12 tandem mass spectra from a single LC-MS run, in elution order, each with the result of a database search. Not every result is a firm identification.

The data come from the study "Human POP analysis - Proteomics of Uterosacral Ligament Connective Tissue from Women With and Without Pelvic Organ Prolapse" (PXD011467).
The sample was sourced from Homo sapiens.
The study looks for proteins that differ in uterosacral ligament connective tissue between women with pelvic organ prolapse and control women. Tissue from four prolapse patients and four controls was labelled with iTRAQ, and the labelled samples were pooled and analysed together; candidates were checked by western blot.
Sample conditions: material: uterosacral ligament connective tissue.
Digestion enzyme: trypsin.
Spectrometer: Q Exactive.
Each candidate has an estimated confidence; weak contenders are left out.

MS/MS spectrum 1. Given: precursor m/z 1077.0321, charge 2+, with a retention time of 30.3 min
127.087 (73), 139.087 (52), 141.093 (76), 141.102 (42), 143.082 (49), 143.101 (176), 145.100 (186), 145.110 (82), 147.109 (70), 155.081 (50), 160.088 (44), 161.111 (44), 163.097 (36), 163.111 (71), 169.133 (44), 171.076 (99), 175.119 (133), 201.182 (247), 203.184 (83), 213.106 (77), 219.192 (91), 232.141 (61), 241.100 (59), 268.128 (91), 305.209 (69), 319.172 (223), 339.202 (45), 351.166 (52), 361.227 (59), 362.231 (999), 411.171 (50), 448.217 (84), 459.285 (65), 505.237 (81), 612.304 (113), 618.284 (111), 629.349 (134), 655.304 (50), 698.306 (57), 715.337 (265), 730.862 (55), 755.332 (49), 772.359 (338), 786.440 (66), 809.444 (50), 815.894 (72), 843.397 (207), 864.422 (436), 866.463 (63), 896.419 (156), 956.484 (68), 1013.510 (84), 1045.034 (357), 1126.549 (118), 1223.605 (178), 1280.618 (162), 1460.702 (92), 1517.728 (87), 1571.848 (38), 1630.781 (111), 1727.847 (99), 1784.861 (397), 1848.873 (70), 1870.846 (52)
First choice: (+304.21)-GPP(+15.99)GPM(+15.99)GPP(+15.99)GLAGPP(+15.99)GESGR
Conf.: 55%
Also possible: (+304.21)-GPP(+15.99)GP(+15.99)MGPP(+15.99)GLAGPP(+15.99)GESGR [15%]
The peaks do not settle the modification site.
Peak annotations (top candidate):
y1	175.119
y2	232.141
y3	319.172
y4	448.217
y5	505.237
y6	618.284
y7	715.337
y8	772.359
y9	843.397
y10	956.484
y11	1013.510
y12	1126.549
y13	1223.605
y13²⁺	612.304
y14	1280.618
y19²⁺	896.419
b1	362.231
b2	459.285
b4	629.349
y7-NH3	698.306
y8-NH3	755.332
y17-CH4SO	1517.728
y18-CH4SO	1630.781
y19-CH4SO²⁺	864.422
b6-CH4SO	809.444
b7-CH4SO	866.463
p-CH4SO²⁺	1045.034
int(GP-CO)	127.087
int(P(+15.99)G-CO)	143.082
int(GP)	155.081
int(P(+15.99)G)	171.076
int(PP(+15.99)G)	268.128
int(LAGP)	339.202

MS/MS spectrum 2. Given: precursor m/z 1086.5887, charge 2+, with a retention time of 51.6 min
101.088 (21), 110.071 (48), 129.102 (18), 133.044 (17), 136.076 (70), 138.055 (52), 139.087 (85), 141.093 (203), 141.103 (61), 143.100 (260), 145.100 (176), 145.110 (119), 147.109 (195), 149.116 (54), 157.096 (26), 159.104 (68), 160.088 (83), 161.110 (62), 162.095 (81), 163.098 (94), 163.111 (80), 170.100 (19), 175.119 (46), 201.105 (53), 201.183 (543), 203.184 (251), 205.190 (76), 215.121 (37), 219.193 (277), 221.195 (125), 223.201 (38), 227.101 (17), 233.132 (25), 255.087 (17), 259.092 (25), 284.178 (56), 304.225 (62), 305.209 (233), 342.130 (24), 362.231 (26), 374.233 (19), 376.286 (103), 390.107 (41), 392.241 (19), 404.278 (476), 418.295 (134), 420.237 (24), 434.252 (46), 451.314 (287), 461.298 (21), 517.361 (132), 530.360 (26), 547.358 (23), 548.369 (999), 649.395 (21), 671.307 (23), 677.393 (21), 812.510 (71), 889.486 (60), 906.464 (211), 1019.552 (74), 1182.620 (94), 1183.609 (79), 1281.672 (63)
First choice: (+304.21)-VLC(+57.02)GGDIYVPEDPK(+304.21) via the M+2 peak
Conf.: 99%
Formula: C83[13C]14H156N22[15N]2O29S; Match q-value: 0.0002
Peak annotations:
y1	451.314
y2	548.369
y5	889.486
b1	404.278
b2	517.361
b3	677.393
b6	906.464
b7	1019.552
b8	1182.620
b9	1281.672
y2-H2O	530.360
a1	376.286
a3	649.395
int(PED)	342.130
int(C(+57.02)GGD)	390.107
immonium C(cam)	133.044
immonium Y	136.076
intact tag	305.209

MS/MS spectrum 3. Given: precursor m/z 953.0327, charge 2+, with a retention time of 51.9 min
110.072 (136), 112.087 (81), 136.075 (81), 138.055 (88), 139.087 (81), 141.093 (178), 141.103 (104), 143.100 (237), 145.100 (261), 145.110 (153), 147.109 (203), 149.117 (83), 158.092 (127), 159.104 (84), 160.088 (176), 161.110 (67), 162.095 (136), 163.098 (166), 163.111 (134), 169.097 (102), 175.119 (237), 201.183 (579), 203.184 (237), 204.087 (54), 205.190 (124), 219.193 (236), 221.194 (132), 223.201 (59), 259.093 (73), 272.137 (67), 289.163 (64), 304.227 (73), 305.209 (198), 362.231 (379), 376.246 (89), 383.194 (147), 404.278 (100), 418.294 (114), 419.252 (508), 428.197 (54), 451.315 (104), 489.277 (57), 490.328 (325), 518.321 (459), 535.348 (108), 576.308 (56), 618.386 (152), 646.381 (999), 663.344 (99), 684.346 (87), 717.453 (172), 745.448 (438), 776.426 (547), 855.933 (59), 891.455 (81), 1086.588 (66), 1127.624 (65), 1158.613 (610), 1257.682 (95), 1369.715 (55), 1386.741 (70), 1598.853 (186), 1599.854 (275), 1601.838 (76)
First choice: (+304.21)-GGVQVPAVDISSSLGGR via the M+2 peak
Conf.: 99%
Formula: C74[13C]7H139N24[15N]O27; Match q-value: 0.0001
Peak annotations:
y1	175.119
y3	289.163
y5	489.277
y6	576.308
y7	663.344
y8	776.426
y9	891.455
y12	1158.613
y13	1257.682
b1	362.231
b2	419.252
b3	518.321
b4	646.381
b5	745.448
b9	1127.624
y1-NH3	158.092
y3-NH3	272.137
a3	490.328
a4	618.386
a5	717.453
int(PA-CO)	141.103
int(PA)	169.097
int(PAVD)	383.194
immonium R-NH3	112.087

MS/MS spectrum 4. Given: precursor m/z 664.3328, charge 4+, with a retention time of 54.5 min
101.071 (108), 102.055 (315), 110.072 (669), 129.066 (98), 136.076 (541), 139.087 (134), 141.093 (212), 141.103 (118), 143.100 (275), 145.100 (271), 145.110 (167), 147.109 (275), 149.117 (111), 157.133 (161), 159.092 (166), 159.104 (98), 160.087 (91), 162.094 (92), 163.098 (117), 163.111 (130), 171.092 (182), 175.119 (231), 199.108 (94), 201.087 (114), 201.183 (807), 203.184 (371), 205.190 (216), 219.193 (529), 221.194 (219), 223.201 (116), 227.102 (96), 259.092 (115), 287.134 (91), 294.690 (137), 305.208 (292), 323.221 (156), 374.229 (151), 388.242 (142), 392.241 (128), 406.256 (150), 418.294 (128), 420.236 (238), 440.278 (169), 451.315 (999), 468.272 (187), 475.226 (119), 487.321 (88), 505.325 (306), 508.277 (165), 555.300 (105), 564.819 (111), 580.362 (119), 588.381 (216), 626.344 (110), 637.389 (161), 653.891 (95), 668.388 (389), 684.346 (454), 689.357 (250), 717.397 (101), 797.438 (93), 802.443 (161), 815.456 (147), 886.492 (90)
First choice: (+304.21)-TVYFAEEVQC(+57.02)EGNSFHK(+304.21) via the M+1 peak
Conf.: 85%
Formula: C104[13C]14H177N29[15N]2O36S; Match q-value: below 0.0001
Peak annotations:
y1	451.315
y2²⁺	294.690
b1	406.256
b2	505.325
b3	668.388
b4	815.456
b5	886.492
b4-H2O	797.438
immonium Q	101.071
immonium E	102.055
immonium H	110.072
immonium Y	136.076
intact tag	305.208

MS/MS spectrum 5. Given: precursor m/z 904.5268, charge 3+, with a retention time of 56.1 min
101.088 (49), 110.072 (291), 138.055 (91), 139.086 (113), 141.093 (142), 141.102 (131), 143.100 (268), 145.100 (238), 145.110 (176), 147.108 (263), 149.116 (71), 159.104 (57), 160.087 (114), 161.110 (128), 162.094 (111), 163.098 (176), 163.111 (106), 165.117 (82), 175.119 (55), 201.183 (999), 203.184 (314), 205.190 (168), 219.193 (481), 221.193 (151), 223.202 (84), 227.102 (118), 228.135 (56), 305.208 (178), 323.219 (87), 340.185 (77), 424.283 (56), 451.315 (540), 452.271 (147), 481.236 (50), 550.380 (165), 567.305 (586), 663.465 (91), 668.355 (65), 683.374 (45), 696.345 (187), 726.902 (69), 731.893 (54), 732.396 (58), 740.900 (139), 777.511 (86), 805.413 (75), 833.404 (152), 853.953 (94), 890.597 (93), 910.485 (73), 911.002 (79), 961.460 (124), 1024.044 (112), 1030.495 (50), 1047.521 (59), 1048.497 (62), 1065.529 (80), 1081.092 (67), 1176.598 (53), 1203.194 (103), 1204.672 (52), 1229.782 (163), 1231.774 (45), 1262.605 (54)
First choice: (+304.21)-FDEHQSK(+304.21)PEILNLVK(+304.21) via the M+2 peak
Conf.: 99%
Formula: C102[13C]21H201N30[15N]3O34; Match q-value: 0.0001
Peak annotations:
y1	451.315
y2	550.380
y3	663.465
y4	777.511
y5	890.597
y8	1229.782
b1	452.271
b2	567.305
b3	696.345
b4	833.404
b5	961.460
b5²⁺	481.236
b6	1048.497
b7²⁺	740.900
b9²⁺	853.953
b10²⁺	910.485
b12²⁺	1024.044
b6-H2O	1030.495
b7-H2O²⁺	731.893
b7-NH3²⁺	732.396
a1	424.283
a3	668.355
a4	805.413
int(PEI)	340.185
immonium H	110.072
intact tag	305.208

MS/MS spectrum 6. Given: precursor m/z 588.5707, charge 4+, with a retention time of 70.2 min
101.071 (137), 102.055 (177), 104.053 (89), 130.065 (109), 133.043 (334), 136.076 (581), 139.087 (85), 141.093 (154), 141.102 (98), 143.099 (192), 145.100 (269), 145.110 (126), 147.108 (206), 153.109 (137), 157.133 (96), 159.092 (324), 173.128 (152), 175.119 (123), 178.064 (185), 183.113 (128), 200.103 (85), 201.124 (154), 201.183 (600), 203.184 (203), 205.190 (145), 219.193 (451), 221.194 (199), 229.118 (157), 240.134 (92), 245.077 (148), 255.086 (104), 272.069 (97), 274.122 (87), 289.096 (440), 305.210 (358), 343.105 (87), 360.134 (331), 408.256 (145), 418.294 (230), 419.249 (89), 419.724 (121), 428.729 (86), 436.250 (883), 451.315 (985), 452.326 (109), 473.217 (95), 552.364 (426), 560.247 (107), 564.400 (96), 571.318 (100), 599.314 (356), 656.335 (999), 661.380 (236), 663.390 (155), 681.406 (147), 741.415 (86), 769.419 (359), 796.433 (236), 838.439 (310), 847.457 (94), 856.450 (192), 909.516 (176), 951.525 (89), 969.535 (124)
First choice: (+304.21)-MYGISLC(+57.02)QAILDETK(+304.21) via the M+1 peak
Conf.: 99%
Formula: C89[13C]14H172N24[15N]2O31S2; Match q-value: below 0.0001
Peak annotations:
y1	451.315
y2	552.364
y3	681.406
y4	796.433
y5	909.516
b1	436.250
b2	599.314
b3	656.335
b4	769.419
b5	856.450
b6	969.535
y3-H2O	663.390
b5-H2O	838.439
b6-H2O	951.525
a1	408.256
a2	571.318
int(IS-CO)	173.128
int(IS-H2O)	183.113
int(QA)	200.103
int(IS)	201.124
int(LD)	229.118
int(DE)	245.077
int(LC(+57.02))	274.122
int(C(+57.02)Q)	289.096
int(C(+57.02)QA)	360.134
int(LC(+57.02)QA)	473.217
immonium Q	101.071
immonium E	102.055
immonium M	104.053
immonium C(cam)	133.043
immonium Y	136.076
intact tag	305.210

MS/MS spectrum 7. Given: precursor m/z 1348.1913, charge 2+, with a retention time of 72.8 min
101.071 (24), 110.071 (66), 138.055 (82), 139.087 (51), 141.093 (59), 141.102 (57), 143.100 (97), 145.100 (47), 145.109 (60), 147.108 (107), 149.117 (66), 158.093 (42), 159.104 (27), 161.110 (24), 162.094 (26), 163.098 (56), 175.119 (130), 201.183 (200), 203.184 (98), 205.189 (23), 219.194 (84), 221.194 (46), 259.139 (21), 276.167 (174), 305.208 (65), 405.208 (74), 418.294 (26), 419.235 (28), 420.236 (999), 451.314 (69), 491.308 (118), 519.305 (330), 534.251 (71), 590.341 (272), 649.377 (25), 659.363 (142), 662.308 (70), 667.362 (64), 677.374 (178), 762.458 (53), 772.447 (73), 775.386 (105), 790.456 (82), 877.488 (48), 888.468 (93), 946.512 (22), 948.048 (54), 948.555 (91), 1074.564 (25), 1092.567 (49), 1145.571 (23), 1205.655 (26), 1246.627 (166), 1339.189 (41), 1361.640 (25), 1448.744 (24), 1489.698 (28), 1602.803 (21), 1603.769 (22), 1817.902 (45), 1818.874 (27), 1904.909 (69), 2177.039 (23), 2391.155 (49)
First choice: (+304.21)-DVASLSSQLQDTQELLQEETR via the M+1 peak
Conf.: 99%
Formula: C105[13C]7H188N31[15N]O44; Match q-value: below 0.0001
Peak annotations:
y1	175.119
y2	276.167
y3	405.208
y4	534.251
y5	662.308
y6	775.386
y7	888.468
y9	1145.571
y10	1246.627
y11	1361.640
y12	1489.698
y13	1602.803
y15	1817.902
y16	1904.909
b1	420.236
b2	519.305
b3	590.341
b4	677.374
b5	790.456
b6	877.488
b8	1092.567
b9	1205.655
b11	1448.744
y1-NH3	158.093
y2-NH3	259.139
b4-H2O	659.363
b5-H2O	772.447
b7-H2O	946.512
b8-H2O	1074.564
a2	491.308
a4	649.377
a5	762.458
p-NH3²⁺	1339.189
immonium Q	101.071
intact tag	305.208

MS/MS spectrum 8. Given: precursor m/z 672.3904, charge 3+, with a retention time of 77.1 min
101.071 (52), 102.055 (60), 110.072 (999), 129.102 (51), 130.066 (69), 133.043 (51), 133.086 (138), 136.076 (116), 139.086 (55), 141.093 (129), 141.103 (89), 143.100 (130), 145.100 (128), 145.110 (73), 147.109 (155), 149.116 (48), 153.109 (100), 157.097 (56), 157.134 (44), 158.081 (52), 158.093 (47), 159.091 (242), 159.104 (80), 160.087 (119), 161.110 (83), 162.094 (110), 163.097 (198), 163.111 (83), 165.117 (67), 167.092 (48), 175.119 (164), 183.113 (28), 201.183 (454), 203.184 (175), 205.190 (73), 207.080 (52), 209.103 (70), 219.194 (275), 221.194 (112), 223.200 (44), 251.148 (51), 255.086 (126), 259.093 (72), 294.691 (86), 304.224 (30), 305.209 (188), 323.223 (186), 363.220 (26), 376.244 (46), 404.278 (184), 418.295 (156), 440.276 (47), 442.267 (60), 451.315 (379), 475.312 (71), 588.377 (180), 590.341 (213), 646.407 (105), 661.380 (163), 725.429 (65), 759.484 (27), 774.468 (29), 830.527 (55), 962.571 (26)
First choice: (+304.21)-LLDIAC(+57.02)WIHHK(+304.21) via the M+1 peak
Conf.: 99%
Formula: C79[13C]14H148N24[15N]2O21S; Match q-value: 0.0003
Peak annotations:
y1	451.315
y2	588.377
y2²⁺	294.691
y3	725.429
y3²⁺	363.220
b1	418.295
b3	646.407
b4	759.484
b5	830.527
immonium H	110.072
immonium C(cam)	133.043
immonium W	159.091
intact tag	305.209

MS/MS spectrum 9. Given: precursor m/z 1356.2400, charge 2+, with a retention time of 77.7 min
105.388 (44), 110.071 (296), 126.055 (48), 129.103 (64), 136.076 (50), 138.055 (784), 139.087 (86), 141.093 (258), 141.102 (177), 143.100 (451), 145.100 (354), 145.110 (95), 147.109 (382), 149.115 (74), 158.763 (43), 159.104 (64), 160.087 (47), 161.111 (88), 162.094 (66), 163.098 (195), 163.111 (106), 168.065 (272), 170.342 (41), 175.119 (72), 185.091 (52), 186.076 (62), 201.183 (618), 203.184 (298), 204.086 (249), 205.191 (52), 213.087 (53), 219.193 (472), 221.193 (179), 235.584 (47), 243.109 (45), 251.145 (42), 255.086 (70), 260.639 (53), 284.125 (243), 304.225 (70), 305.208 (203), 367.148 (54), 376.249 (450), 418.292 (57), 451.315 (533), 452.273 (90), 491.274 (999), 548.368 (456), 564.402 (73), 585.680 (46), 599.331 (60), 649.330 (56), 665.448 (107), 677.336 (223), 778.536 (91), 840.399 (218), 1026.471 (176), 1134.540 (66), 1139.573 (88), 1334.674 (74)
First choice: (+304.21)-ADGEYWLGLQNMHLLTLK(+304.21) via the M+1 peak
Conf.: 85%
Also possible: (+304.21)-ADGEYWLGLQ(+0.98)NMHLLTLK(+304.21) [5%]; (+304.21)-ADGEYWLGLQN(+0.98)MHLLTLK(+304.21) [5%]
Either deamidation, or the instrument picked a heavier isotope.
Formula: C110[13C]14H196N30[15N]2O33S; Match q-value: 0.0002
Peak annotations (top candidate):
y1	451.315
y2	564.402
y3	665.448
y4	778.536
b1	376.249
b2	491.274
b4	677.336
b5	840.399
b6	1026.471
b7	1139.573
immonium H	110.071
immonium Y	136.076
intact tag	305.208

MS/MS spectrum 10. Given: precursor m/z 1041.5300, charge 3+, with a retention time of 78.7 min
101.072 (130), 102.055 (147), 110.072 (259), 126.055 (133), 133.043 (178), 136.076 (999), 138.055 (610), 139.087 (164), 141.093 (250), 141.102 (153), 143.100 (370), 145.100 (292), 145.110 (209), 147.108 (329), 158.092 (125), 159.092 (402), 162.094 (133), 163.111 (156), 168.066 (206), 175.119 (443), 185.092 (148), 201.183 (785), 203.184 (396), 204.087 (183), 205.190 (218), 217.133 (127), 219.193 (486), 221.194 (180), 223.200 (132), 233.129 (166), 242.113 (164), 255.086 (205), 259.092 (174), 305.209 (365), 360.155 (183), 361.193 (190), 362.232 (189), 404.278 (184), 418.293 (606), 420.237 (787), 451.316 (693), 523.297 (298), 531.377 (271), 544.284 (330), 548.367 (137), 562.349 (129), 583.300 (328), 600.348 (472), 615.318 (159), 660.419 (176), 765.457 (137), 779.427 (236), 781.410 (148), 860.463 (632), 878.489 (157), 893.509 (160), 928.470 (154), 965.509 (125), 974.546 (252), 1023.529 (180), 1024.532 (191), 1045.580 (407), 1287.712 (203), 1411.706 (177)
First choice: (+304.21)-LLQ(+0.98)EGQALEYVC(+57.02)PSGFYPYPVQTR via the M+2 peak
Conf.: 75%
Also possible: (+304.21)-LLQEGQ(+0.98)ALEYVC(+57.02)PSGFYPYPVQTR via the M+2 peak [5%]
Peak annotations (top candidate):
y1	175.119
y5	600.348
y7	860.463
y8	1023.529
y12	1411.706
b1	418.293
b2	531.377
b3	660.419
b6	974.546
b7	1045.580
b9	1287.712
y1-NH3	158.092
int(PSG)	242.113
immonium Q	101.072
immonium E	102.055
immonium C(cam)	133.043
immonium Y	136.076
y8 13C	1024.532

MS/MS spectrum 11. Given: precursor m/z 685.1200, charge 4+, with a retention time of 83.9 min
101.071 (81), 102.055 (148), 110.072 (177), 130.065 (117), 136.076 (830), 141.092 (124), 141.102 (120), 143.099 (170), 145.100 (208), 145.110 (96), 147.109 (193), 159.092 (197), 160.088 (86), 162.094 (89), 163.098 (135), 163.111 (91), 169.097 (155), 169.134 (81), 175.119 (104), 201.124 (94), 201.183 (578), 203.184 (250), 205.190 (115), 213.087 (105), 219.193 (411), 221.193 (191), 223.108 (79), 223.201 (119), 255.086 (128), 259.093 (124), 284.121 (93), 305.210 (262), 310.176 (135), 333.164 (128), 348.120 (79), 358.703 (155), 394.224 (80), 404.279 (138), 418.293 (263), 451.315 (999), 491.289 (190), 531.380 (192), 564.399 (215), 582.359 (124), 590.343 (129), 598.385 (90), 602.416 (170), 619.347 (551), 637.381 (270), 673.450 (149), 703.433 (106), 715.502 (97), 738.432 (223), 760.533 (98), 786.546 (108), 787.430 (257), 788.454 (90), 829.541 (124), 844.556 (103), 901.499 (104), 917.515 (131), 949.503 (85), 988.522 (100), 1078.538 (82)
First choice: (+304.21)-WQPAIATVDSYVISYTGEK(+304.21) via the M+1 peak
Conf.: 90%
Formula: C112[13C]14H194N28[15N]2O37; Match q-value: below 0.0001
Peak annotations:
y1	451.315
y3	637.381
y4	738.432
y5	901.499
y6	988.522
b1	491.289
b2	619.347
b4	787.430
immonium Q	101.071
immonium E	102.055
immonium Y	136.076
immonium W	159.092
intact tag	305.210

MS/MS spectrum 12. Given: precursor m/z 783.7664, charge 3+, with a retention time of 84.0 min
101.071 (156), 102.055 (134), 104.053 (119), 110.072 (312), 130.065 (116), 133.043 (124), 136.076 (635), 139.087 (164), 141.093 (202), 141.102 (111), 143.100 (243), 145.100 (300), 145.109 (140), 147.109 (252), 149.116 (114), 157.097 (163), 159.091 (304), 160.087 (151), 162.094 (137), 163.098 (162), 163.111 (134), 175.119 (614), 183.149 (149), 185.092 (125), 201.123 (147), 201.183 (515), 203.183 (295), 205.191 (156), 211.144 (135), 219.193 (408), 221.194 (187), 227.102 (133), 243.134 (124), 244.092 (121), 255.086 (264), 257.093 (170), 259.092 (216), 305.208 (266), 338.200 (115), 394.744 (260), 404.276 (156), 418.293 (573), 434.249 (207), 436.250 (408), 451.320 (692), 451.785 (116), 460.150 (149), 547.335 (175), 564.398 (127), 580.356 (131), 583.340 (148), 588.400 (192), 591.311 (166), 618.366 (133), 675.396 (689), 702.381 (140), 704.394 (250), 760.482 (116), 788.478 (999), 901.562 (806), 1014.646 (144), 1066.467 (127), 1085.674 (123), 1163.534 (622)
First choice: (+304.21)-EIAGLLLAVPSC(+57.02)DISLTDR via the M+2 peak
Conf.: 99%
Formula: C95[13C]7H175N26[15N]O33S; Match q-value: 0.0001
Peak annotations:
y1	175.119
y5	591.311
y6	704.394
y9	1066.467
y10	1163.534
b1	434.249
b2	547.335
b3	618.366
b4	675.396
b5	788.478
b6	901.562
b7	1014.646
b8	1085.674
a5	760.482
int(PSC(+57.02)D)	460.150
immonium E	102.055
immonium C(cam)	133.043